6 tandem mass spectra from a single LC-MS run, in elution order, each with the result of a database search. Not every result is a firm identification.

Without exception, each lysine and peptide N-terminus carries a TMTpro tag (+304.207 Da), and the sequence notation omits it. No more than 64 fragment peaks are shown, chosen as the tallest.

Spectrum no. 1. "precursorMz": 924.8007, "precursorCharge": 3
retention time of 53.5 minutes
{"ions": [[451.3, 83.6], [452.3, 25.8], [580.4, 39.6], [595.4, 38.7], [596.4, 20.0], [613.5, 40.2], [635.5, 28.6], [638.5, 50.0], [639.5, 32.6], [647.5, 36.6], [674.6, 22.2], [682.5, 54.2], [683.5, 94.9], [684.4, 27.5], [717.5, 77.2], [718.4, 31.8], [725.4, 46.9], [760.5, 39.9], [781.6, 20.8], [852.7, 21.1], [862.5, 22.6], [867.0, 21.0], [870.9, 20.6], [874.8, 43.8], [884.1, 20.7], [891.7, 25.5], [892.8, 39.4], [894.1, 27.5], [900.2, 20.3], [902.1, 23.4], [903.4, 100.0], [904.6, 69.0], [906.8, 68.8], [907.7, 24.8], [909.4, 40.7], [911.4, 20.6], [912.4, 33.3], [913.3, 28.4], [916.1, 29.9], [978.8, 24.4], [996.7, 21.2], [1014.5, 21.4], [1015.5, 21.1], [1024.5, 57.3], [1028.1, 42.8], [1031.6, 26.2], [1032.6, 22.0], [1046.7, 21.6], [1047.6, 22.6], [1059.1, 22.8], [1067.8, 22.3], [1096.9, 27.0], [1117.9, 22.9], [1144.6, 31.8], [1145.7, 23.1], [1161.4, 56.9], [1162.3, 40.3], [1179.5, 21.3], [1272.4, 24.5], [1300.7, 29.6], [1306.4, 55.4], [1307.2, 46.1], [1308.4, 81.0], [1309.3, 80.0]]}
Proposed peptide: GFESPSDNSSAMLLQ[Deamidated]WHEK - low / GFESPSDNSSAMLLQWHEK as its M+1 isotope - very low / GFESPSDN[Deamidated]SSAMLLQWHEK - very low
From protein: Actin-related protein 2/3 complex subunit 5 (ARPC5, O15511)
Neutral mass: 2771.380 Da
What each peak is for the leading candidate: 451.3: y1, 452.3: y1 M+1, 580.4: y2, 613.5: b9^2, 638.5: b3, 683.5: b11-H2O^2 or y15^3, 717.5: y3, 718.4: y3 M+1, 725.4: b4, 870.9: b14^2, 874.8: y12^2, 903.4: y4, 904.6: y4 M+1, 909.4: b6, 1014.5: y5-H2O, 1024.5: b7 or y15^2, 1059.1: y16-H2O^2, 1096.9: b17^2, 1161.4: b18^2

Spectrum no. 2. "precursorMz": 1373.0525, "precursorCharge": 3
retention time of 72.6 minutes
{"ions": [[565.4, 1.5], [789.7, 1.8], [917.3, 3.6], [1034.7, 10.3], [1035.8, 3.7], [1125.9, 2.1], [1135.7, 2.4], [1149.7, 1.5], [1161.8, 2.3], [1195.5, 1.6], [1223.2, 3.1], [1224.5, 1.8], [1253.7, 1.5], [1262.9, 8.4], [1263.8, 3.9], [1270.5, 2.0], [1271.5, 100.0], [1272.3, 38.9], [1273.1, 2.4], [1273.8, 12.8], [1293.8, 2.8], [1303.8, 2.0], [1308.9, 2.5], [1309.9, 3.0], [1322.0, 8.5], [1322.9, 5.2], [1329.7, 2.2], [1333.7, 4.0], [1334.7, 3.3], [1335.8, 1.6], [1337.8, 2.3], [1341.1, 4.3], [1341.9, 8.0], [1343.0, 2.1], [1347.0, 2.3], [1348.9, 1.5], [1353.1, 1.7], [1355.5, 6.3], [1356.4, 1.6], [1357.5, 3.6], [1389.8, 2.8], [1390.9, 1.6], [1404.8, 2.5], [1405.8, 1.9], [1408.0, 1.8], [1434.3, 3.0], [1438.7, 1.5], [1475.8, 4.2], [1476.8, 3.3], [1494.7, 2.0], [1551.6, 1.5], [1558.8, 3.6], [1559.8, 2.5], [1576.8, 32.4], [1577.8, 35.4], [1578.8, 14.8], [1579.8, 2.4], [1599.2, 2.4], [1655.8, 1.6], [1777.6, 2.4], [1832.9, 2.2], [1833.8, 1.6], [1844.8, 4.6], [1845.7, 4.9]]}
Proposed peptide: IFPPETSASVAATPPPSTASAPAAVNSSASADKPLSN - high
Calculated mass: 4116.1512 Da
From protein: Poly [ADP-ribose] polymerase 1 (PARP1, P09874)
Neutral mass: 4116.136 Da
What each peak is: 565.4: b2, 917.3: y16^2, 1125.9: y21^2, 1135.7: y8, 1262.9: b24^2, 1271.5: y24^2, 1293.8: y10, 1322.0: y25^2, 1333.7: b10, 1334.7: b10 M+1, 1357.5: y26^2, 1404.8: b11, 1405.8: b11 M+1, 1475.8: b12, 1494.7: y12, 1558.8: b13-H2O, 1559.8: b13-H2O M+1, 1576.8: b13, 1577.8: b13 M+1, 1832.9: y16, 1833.8: y16 M+1, 1844.8: b33^2

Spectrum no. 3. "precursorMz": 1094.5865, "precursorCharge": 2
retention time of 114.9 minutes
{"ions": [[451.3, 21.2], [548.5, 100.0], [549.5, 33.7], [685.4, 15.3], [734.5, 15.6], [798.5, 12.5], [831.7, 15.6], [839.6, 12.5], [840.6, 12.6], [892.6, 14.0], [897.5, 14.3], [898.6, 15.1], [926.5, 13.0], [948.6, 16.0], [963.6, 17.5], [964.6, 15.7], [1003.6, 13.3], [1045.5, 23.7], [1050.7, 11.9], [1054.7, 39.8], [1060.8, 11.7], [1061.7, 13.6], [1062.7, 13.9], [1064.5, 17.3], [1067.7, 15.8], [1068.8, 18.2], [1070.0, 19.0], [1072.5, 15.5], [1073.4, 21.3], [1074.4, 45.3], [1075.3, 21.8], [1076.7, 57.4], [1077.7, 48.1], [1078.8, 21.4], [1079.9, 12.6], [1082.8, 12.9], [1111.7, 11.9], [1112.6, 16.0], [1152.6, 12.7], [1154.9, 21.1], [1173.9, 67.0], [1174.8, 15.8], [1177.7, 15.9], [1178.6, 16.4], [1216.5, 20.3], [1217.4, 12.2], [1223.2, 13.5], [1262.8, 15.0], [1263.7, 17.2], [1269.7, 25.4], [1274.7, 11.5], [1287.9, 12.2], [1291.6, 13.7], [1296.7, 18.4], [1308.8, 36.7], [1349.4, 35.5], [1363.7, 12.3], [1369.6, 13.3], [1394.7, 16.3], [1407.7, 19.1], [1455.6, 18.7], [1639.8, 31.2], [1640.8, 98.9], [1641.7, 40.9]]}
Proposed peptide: MNTLQAIWMMDPK as its M+1 isotope - low / MN[Deamidated]TLQAIWMMDPK - very low
Neutral mass: 2187.158 Da (M+1 peak)
What each peak is for the leading candidate: 451.3: y1, 548.5: y2, 549.5: y2 M+1, 892.6: b5, 963.6: b6, 1076.7: b7, 1077.7: b7 M+1, 1111.7: y6, 1262.8: b8, 1639.8: b11

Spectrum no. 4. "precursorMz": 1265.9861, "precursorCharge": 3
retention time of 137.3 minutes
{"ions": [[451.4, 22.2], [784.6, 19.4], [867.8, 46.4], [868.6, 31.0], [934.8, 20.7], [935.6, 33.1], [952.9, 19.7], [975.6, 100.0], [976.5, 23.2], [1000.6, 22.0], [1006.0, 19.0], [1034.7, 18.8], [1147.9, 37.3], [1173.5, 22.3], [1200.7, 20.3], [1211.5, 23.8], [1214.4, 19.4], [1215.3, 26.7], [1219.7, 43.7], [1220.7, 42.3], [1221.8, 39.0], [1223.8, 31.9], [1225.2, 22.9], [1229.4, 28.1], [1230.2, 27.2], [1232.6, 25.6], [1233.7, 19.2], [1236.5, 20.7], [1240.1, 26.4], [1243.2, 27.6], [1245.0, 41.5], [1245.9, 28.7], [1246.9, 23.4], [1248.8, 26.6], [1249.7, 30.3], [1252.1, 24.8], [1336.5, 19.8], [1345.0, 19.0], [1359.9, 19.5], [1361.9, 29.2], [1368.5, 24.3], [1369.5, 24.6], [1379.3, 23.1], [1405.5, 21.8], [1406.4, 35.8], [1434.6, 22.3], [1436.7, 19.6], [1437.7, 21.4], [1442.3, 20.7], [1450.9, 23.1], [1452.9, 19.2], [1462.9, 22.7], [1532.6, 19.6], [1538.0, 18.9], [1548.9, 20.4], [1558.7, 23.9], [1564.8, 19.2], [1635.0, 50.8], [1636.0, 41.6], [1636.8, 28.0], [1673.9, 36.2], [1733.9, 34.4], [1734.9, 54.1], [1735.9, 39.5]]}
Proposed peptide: EVLVEDMVSQEEAQGLPSSELDAVENQLK as its M+1 isotope - low / EVLVEDMVSQ[Deamidated]EEAQGLPSSELDAVENQLK - very low / EVLVEDMVSQEEAQ[Deamidated]GLPSSELDAVENQLK - very low
From protein: Zinc finger protein 24 (ZNF24, P17028)
Neutral mass: 3794.936 Da (M+1 peak)
What each peak is for the leading candidate: 451.4: y1, 867.8: y13^2, 935.6: y5, 952.9: y15^2, 1034.7: y6, 1219.7: b8, 1245.0: y20^2, 1434.6: b10, 1462.9: y10, 1733.9: y13

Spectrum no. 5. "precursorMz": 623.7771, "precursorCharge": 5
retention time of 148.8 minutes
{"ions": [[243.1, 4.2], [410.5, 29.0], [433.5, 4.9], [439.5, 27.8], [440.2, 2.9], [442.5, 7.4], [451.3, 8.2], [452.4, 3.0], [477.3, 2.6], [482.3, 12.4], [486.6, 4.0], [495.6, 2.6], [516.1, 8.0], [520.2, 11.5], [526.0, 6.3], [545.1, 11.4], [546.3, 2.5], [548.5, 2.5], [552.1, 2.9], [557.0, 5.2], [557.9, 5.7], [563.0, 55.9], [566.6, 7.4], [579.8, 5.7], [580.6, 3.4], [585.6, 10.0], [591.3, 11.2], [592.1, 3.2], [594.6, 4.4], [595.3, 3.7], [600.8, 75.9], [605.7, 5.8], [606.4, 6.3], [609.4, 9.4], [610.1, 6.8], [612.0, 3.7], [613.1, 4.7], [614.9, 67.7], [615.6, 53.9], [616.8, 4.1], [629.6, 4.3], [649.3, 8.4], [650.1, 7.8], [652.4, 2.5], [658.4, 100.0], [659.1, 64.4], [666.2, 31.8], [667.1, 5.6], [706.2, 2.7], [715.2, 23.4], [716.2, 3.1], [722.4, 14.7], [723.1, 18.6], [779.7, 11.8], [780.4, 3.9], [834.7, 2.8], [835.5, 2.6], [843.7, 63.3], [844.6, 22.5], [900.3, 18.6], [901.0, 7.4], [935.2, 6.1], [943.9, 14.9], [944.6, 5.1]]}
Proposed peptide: FLSHSLVELLNQISPTFKK as its M+1 isotope - high
Calculated mass: 3112.8470 Da
From protein: Clustered mitochondria protein homolog (CLUH, O75153)
Neutral mass: 3113.849 Da (M+1 peak)
What each peak is: 451.3: y1, 545.1: b7^2, 609.4: b8^2, 614.9: y5^2, 652.4: b3, 658.4: y6^2, 666.2: b9^2, 715.2: y7^2, 722.4: b10^2, 779.7: b11^2, 843.7: b12^2, 900.3: b13^2, 943.9: b14^2

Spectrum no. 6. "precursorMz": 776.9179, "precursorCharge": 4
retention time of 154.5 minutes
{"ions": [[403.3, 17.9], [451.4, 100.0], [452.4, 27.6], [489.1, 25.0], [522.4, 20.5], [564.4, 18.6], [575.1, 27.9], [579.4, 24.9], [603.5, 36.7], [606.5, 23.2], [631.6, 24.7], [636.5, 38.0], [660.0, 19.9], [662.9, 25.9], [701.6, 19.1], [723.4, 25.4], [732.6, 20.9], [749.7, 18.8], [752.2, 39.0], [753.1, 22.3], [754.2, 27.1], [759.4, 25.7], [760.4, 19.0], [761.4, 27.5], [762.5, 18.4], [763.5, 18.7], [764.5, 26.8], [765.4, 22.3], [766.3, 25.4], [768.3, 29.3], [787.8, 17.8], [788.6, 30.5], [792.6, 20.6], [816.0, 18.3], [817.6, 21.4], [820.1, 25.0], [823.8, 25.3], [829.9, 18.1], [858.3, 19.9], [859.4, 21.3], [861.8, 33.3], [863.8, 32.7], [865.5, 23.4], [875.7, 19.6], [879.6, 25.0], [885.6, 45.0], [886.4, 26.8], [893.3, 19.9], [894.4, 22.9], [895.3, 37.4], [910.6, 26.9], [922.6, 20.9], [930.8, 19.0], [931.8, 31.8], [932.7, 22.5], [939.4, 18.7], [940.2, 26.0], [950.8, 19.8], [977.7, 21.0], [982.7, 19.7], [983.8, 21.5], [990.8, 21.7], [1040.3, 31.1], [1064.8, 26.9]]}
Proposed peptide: SAVTSLLDGLNQAFEEVSSQSGGAK as its M+1 isotope - high
Calculated mass: 3102.6330 Da
From protein: Nesprin-1 (SYNE1, Q8NF91)
Neutral mass: 3103.642 Da (M+1 peak)
What each peak is: 451.4: y1, 452.4: y1 M+1, 522.4: y2, 579.4: y3, 636.5: y4, 723.4: y5, 861.8: b14^2, 863.8: b6, 990.8: b16^2, 1040.3: b17^2, 1064.8: y18^2

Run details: Organism of origin: Homo sapiens. Experimental condition: strain: HEK293T; material: cultured cells; extract: AHA-labelled newly synthesized proteins, streptavidin enrichment. Cleavage enzyme: trypsin. Acquisition: CID on Orbitrap Fusion Lumos. Expect fragment mass errors of up to 0.5 m/z.